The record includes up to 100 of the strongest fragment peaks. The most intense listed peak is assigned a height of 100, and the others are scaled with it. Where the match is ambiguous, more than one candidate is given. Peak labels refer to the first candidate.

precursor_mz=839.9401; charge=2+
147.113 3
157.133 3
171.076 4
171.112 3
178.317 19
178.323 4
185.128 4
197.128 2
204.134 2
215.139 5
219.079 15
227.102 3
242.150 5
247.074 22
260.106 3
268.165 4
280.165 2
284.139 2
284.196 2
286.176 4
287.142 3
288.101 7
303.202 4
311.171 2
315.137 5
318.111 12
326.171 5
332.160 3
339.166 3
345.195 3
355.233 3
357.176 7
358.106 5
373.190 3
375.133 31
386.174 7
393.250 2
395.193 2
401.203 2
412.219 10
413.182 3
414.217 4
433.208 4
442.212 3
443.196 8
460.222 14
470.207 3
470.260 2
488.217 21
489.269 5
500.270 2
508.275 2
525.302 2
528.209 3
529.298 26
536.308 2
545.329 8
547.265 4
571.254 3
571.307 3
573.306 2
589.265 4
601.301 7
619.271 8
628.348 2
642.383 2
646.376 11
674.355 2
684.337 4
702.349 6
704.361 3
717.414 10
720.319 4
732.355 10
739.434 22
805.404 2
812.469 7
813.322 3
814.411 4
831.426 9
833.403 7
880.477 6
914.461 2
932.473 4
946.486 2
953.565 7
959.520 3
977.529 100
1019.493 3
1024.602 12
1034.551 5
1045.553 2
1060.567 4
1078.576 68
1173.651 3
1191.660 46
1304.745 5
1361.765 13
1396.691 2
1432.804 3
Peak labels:
147.11	y1+
171.11	GL internal
197.13	LT-H2O internal
215.14	LT internal
219.08	a2+
242.15	AGL internal
247.07	b2+
260.11	MAG internal
284.20	GLL internal
318.11	b3+
332.16	PYA internal
355.23	AGLL internal
373.19	MAGL internal
375.13	b4+
401.20	TGEL internal
433.21	TPYA internal
460.22	a5+
470.21	b5-H2O+
488.22	b5+
489.27	y9++
545.33	y5+
573.31	a6+
601.30	b6+
619.27	PYATGE internal
646.38	y6+
674.36	a7+
684.34	b7-H2O+
702.35	b7+
717.41	y7+
831.43	precursor-NH3++
880.48	y8+
959.52	y9-H2O+
977.53	y9+
1060.57	y10-H2O+
1078.58	y10+
1173.65	y11-H2O+
1191.66	y11+
1304.75	y12+
1361.77	y13+
1432.80	y14+
Best match: DMAGLLTPYATGELVK (confidence 99%)
Monoisotopic mass: 1677.8648 Da
Bond coverage: 11 of 15
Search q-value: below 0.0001
Order taken from the database: D1-M2, G12-V15
Likely also present: LATLKPGMPWEDGVALTPLPEVGK (3+), giving b2+ 185.13, y2+ 204.13, b3+ 286.18, y3+ 303.20, y5+ 529.30, y6+ 642.38, y7+ 739.43, b8+ 812.47, y9+ 953.57, y10+ 1024.60, b13+ 1396.69

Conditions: Conditions of this sample: organism: Homo sapiens; method: Orbitrap Fusion Lumos, trypsin digest, EThcD. Cleavage enzyme: trypsin. Ions fragmented via HCD.